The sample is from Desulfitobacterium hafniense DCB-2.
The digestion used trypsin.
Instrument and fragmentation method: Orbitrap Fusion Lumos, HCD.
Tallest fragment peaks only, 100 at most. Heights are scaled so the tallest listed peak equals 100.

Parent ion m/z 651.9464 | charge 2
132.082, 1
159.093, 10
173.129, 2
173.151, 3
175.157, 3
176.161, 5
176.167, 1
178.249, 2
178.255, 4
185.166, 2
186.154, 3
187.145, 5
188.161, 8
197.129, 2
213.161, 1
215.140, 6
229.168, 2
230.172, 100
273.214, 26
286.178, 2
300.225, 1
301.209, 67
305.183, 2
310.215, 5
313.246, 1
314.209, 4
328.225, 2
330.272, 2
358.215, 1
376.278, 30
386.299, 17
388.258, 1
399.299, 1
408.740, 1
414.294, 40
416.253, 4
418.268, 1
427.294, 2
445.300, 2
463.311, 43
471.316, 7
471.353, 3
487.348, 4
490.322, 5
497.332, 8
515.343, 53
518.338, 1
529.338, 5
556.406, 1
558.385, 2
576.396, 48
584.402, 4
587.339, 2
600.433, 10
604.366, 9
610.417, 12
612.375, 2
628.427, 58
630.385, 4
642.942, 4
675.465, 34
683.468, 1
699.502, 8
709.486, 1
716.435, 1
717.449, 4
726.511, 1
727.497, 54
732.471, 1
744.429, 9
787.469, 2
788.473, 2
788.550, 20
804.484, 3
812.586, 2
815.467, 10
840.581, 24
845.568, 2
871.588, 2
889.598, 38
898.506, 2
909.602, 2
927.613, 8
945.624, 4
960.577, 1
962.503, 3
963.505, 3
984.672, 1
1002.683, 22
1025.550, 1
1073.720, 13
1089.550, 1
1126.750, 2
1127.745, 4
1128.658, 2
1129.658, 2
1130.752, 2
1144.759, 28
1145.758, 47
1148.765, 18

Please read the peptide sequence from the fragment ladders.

Precursor at m/z 651.9464 and 2+, hence neutral mass 1301.878 Da.

The y ladder begins at 19.018 (water plus a proton) and is read from the C-terminus:
y1 376.278: +357.260 = K(+229.16)
y2 463.311: +87.033 = S
y3 576.396: +113.085 = L/I
y4 675.465: +99.069 = V
y5 788.550: +113.085 = L/I
y6 889.598: +101.048 = T
y7 1002.683: +113.085 = L/I
Mass difference, last y ion to MH+: 300.20 = A with the terminal +229.16

b series, read from the N-terminus, starting from a proton (1.007):
b1 301.209: +300.202 = A with the terminal +229.16
b2 414.294: +113.085 = L/I
b3 515.343: +101.049 = T
b4 628.427: +113.084 = L/I
b5 727.497: +99.070 = V
b6 840.581: +113.084 = L/I
b7 927.613: +87.032 = S
Beyond the last b ion, up to the whole peptide (MH+, less water): 357.26 = K(+229.16)

The matched peptide reads [TMT6plex]-AITLVLSK[TMT6plex] and has a calculated mass of 1301.869 Da. Note that the steps do not separate L from I.

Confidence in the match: very high, 99%
Peak assignments:
int(LV-CO): 185.17
int(IT-CO): 187.15
int(IT-H2O): 197.13
int(LV): 213.16
int(IT): 215.14
intact tag: 230.17
a1: 273.21
b1: 301.21
int(ITL-H2O): 310.22
int(TLV): 314.21
int(ITL): 328.23
y1: 376.28
a2: 386.30
b2: 414.29
int(ITLV): 427.29
y6++: 445.30
y2: 463.31
a3: 487.35
b3-H2O: 497.33
b3: 515.34
y3-H2O: 558.39
y3: 576.40
a4: 600.43
b4-H2O: 610.42
b4: 628.43
parent-H2O++: 642.94
y4: 675.47
a5: 699.50
b5-H2O: 709.49
b5: 727.50
y5: 788.55
a6: 812.59
b6: 840.58
y6-H2O: 871.59
y6: 889.60
b7-H2O: 909.60
b7: 927.61
y7-H2O: 984.67
y7: 1002.68